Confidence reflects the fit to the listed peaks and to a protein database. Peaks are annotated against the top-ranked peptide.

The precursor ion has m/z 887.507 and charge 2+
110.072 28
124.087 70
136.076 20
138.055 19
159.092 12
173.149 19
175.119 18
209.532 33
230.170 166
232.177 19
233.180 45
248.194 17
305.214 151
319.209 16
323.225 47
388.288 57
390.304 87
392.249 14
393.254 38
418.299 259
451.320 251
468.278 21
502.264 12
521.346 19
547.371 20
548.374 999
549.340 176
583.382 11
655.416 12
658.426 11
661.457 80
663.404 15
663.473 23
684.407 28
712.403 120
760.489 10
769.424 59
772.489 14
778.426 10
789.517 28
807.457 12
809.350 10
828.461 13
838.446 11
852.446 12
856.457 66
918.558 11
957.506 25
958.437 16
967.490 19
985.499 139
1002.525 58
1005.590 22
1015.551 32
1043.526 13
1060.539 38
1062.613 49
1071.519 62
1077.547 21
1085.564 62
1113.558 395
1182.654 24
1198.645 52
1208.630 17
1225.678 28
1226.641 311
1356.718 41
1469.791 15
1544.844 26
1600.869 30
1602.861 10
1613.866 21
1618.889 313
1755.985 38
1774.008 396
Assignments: 451.32 y1, 548.37 y2, 661.46 y3, 789.52 y4, 918.56 y5, 1005.59 y6, 1062.61 y7, 1225.68 y8, 1356.72 y9, 418.30 b1, 549.34 b2, 712.40 b3, 769.42 b4, 856.46 b5, 985.50 b6, 1113.56 b7, 1226.64 b8, 772.49 y4-NH3, 838.45 b5-H2O, 967.49 b6-H2O, 1208.63 b8-H2O, 390.30 a1, 521.35 a2, 684.41 a3, 828.46 a5, 957.51 a6, 1085.56 a7, 1198.65 a8, 1774.01 prec, 136.08 imm(Y), 305.21 tag ion
Top candidate: [TMTpro]-LMYGSEQIPK[TMTpro]
Est. probability: 99%
Competing matches: none
Elemental formula: C68[13C]14H134N14[15N]4O22S; Calculated monoisotopic mass: 1772.9992 Da; Backbone bonds with an ion: 9 of 9; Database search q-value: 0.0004; From protein: Large ribosomal subunit protein mL45 (MRPL45, A0A9F2KWH5); Residues: 225-234; Species: Python bivittatus

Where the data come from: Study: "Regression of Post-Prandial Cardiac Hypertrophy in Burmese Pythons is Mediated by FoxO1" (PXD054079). Taxon: Python bivittatus. The protease here was trypsin. The measurements were made on Q Exactive HF-X. The peak lists were processed by MaxQuant, which moves fragments of known charge to their 1+ m/z.